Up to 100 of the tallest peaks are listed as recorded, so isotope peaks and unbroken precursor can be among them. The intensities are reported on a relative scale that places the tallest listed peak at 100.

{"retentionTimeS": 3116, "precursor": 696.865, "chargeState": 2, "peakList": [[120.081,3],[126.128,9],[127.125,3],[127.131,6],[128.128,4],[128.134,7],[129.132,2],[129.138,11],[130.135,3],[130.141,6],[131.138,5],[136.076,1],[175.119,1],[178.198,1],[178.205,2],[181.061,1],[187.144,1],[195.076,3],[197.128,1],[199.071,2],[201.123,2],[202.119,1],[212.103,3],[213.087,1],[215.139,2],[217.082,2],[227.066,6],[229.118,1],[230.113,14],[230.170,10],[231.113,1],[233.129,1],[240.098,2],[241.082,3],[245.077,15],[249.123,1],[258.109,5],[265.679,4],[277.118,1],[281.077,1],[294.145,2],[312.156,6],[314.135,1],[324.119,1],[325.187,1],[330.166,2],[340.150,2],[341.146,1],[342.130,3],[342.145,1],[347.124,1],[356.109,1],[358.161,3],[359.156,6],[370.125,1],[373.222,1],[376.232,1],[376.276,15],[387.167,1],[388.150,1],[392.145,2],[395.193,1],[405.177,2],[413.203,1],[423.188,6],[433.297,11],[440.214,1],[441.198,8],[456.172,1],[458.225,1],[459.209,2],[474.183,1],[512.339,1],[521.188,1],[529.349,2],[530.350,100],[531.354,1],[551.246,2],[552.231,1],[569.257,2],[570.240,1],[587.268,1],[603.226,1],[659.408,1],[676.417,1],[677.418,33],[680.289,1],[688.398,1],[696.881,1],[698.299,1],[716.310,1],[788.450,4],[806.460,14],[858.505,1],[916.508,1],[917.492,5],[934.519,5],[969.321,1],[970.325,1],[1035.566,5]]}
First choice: EDITQEFPGK[TMT6plex]
Confidence: 99%
Modifications: a TMT 6/10/11-plex tag on K10
Molecular formula: C59[13C]4H98N13[15N]O21
Theoretical neutral mass: 1391.7136 Da
Matched intensity: 84%
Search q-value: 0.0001
From protein: Eukaryotic translation initiation factor 4 gamma 2 (Eif4g2, Q62448)
Order not shown by the fragments: E1-D2
Ion assignments: {"120.081": "immonium F", "126.128": "reporter", "127.125": "reporter", "127.131": "reporter", "128.128": "reporter", "128.134": "reporter", "129.132": "reporter", "129.138": "reporter", "130.135": "reporter", "130.141": "reporter", "131.138": "reporter", "187.144": "internal IT-CO", "197.128": "internal IT-H2O", "201.123": "internal DI-CO", "202.119": "internal TQ-CO", "212.103": "internal TQ-H2O", "215.139": "internal IT", "217.082": "a2", "227.066": "b2-H2O", "229.118": "internal DI", "230.113": "internal TQ", "230.170": "whole tag", "240.098": "internal QE-H2O", "245.077": "b2", "249.123": "internal EF-CO", "258.109": "internal QE", "277.118": "internal EF", "330.166": "a3", "340.150": "b3-H2O", "341.146": "internal TQE-H2O", "358.161": "b3", "359.156": "internal TQE", "376.276": "y1", "387.167": "internal QEF-H2O", "405.177": "internal QEF", "433.297": "y2", "441.198": "b4-H2O", "458.225": "internal DITQ", "459.209": "b4", "512.339": "y3-H2O", "530.350": "y3", "531.354": "y3 M+1", "569.257": "b5-H2O", "570.240": "b5-NH3", "587.268": "b5", "659.408": "y4-H2O", "677.418": "y4", "716.310": "b6", "788.450": "y5-H2O", "806.460": "y5", "916.508": "y6-H2O", "917.492": "y6-NH3", "934.519": "y6", "1035.566": "y7"}

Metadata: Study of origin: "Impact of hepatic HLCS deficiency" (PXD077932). The sample was taken from Mus musculus. Conditions of this sample: run type: fraction series; material: liver; genotype: Hlcs floxed; time: 24 h fasted; tmt mix: eGFP-injected control and iCre-injected Hlcs liver knockout; fraction: 8. Protease: trypsin. The instrument was Orbitrap Fusion Lumos, and the fragmentation method was HCD.